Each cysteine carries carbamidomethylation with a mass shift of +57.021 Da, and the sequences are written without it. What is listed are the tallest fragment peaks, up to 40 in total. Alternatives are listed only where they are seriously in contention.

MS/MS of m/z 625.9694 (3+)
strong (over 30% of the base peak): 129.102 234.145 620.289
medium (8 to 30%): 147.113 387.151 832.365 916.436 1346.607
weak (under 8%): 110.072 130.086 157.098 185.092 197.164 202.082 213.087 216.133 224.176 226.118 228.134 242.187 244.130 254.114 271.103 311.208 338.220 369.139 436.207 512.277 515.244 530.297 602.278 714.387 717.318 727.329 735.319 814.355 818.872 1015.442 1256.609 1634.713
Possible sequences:
1. KLNSSPSSDKPDPSSDSK, probability 0.99
Modifications: none; Mass error: +0.3 ppm; Bonds covered: 11 of 17; Observed mass: 1874.886 Da
Peak labels: y1-H2O (129.102); y6 (620.289); y2 (234.145); y8 (832.365); int PSSD (387.151); b9 (916.436); y1 (147.113); y13 (1346.607); b12 (1256.609); int SP (185.092); int NS (202.082); int PSSDK (515.244); b5 (530.297); y1-NH3 (130.086); int PD (213.087); y16 (1634.713); b5-H2O (512.277); y6-H2O (602.278); y14(2+) (717.318); y2-H2O (216.133); int DK (244.130); b2-H2O (224.176); y7 (735.319); b2 (242.187); y4 (436.207); int SP-CO (157.098); y8-H2O (814.355); b7 (714.387); int LN (228.134); b3-H2O (338.220)

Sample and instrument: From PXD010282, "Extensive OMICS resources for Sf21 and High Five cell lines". Species in the dataset: Spodoptera frugiperda and Trichoplusia ni. Sample conditions: strain: Sf21; material: cells; extract: tryptic peptides, high pH reversed-phase prefractionated; method: MaxQuant Andromeda peak list, HCD FTMS. The peptides result from digestion with trypsin. The peak lists were processed by MaxQuant, which moves fragments of known charge to their 1+ m/z.